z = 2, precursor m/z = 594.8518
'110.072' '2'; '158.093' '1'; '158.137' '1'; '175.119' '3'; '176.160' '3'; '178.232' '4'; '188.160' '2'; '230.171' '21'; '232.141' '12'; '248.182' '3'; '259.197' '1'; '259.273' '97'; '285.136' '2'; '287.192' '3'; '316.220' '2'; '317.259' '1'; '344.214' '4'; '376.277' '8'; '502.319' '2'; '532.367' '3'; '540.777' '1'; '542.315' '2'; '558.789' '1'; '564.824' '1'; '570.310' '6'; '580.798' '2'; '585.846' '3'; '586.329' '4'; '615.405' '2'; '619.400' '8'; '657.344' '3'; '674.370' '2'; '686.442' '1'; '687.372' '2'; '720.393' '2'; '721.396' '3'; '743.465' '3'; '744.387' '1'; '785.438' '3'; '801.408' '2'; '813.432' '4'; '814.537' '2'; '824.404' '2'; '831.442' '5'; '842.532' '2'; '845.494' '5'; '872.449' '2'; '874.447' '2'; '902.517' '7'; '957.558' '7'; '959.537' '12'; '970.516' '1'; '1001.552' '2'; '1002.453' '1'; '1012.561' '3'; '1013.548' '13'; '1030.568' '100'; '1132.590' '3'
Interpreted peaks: 175.119 is y1+ | 232.141 is y2+ | 831.442 is y9+ | 502.319 is b3+ | 615.405 is b4+ | 686.442 is b5+ | 743.465 is b6+ | 842.532 is b7+ | 957.558 is b8+ | 158.093 is y1-NH3+ | 814.537 is a7+ | 585.846 is precursor-H2O++ | 230.171 is cleaved tag
ID: K(+229.16)GSLAGVDGR
ID confidence: 70%
Competing matches: (+229.16)-KGSLAGVDGR (prob. 20%)
Source protein: Single-stranded DNA-binding protein A (ssbA, P37455)
Protein's organism: Bacillus subtilis
Observed mass: 1187.689 Da

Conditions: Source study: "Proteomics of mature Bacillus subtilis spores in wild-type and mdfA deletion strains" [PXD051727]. Origin (species): Bacillus subtilis PY79. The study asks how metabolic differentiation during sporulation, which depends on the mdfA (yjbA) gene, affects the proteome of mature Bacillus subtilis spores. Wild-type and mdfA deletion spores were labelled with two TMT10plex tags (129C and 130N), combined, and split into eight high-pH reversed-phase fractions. Sample conditions: strain: PY79; material: mature spores; extract: high pH reversed-phase peptide fraction; fraction: 3. enzyme=trypsin. Acquisition instrument: Orbitrap Fusion.